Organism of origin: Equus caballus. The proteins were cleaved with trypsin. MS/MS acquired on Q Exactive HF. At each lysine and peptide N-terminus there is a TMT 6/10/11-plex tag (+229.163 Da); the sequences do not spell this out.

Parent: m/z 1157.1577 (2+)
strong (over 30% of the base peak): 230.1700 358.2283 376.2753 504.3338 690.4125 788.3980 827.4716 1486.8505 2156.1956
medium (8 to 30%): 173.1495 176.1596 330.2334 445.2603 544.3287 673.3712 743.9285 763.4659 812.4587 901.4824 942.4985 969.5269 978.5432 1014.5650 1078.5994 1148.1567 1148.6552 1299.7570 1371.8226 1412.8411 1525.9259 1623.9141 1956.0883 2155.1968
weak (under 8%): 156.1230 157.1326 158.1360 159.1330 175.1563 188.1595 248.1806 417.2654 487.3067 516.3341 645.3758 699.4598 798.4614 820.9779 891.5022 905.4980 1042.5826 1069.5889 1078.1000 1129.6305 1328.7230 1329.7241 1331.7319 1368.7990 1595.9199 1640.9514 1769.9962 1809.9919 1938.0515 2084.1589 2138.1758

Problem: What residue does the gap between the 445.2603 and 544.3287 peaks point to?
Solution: Gap of 99.0684 observed, consistent with residue mass 99.0684 for valine (V).

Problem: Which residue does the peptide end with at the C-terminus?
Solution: K, that is, lysine.

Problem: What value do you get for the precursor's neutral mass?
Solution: 2312.301 Da, the result of (m/z minus 1.00728) times 2.

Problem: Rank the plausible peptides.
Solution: QSVEDILKDHWQK [0.99]

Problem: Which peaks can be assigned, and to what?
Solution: 230.17 -> cleaved tag; 330.23 -> a(1); 358.23 -> b(1); 376.28 -> y(1); 417.27 -> a(2); 445.26 -> b(2); 487.31 -> y(2)-NH3; 504.33 -> y(2); 516.33 -> a(3); 544.33 -> b(3); 645.38 -> a(4); 673.37 -> b(4); 690.41 -> y(3); 699.46 -> internal DILK; 743.93 -> b(9)^2+; 763.47 -> y(8)^2+; 788.40 -> b(5); 812.46 -> b(10)^2+; 820.98 -> y(9)^2+; 827.47 -> y(4); 901.48 -> b(6); 905.50 -> b(11)^2+; 942.50 -> y(5); 969.53 -> b(12)^2+; 978.54 -> y(12)^2+; 1014.57 -> b(7); 1148.16 -> p-H2O^2+; 1148.66 -> p-NH3^2+; 1299.76 -> y(6); 1371.82 -> b(8); 1412.84 -> y(7); 1486.85 -> b(9); 1525.93 -> y(8); 1595.92 -> a(10); 1623.91 -> b(10); 1640.95 -> y(9); 1770.00 -> y(10); 1809.99 -> b(11); 1938.05 -> b(12); 1956.09 -> y(12)